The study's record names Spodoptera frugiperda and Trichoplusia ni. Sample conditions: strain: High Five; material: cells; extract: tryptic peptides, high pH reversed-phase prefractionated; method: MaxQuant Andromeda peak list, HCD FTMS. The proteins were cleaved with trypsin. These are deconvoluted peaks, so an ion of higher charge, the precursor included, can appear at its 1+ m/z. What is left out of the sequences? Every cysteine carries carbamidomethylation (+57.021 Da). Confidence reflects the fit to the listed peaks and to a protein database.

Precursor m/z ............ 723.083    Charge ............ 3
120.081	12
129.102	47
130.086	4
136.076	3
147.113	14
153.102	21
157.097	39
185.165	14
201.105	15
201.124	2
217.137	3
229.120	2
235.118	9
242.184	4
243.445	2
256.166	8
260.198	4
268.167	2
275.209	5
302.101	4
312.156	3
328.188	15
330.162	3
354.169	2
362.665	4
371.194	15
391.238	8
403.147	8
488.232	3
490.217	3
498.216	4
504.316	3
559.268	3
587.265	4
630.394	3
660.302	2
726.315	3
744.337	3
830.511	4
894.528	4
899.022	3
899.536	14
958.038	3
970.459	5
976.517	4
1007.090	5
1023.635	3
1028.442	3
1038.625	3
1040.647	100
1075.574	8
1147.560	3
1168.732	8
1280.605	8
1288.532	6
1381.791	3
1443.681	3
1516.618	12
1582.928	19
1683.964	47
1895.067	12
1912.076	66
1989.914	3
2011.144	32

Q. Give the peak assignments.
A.
m/z 147.113: y1 +K
m/z 275.209: y2 +K
m/z 630.394: y5 +NQI
m/z 830.511: y7 +TV
m/z 1040.647: y9 +PL
m/z 1168.732: y10 +K
m/z 1582.928: y14
m/z 1683.964: y15 +T
m/z 899.022: y16++ +L
m/z 1912.076: y17 +D
m/z 2011.144: y18 +V
m/z 157.097: b1 +[Carbamyl]-L
m/z 256.166: b2 +V
m/z 371.194: b3 +D
m/z 130.086: y1-NH3
m/z 129.102: a1
m/z 201.124: int(TV)
m/z 229.120: int(DL)
m/z 242.184: int(LK)
m/z 302.101: int(ADD)
m/z 328.188: int(VDL)
m/z 403.147: int(TADD)

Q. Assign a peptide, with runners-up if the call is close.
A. [Carbamyl]-LVDLTADDLKPLTVNQIKK, highly likely

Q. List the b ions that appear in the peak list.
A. b1, b2 and b3.

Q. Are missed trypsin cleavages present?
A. It contains 1, located after K18.

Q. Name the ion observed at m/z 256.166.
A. m/z 256.166 represents b2, namely the first 2 residues (LV), charge 1+.

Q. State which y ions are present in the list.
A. y1, y2, y5, y7, y9, y10, y14, y15, y16, y17 and y18.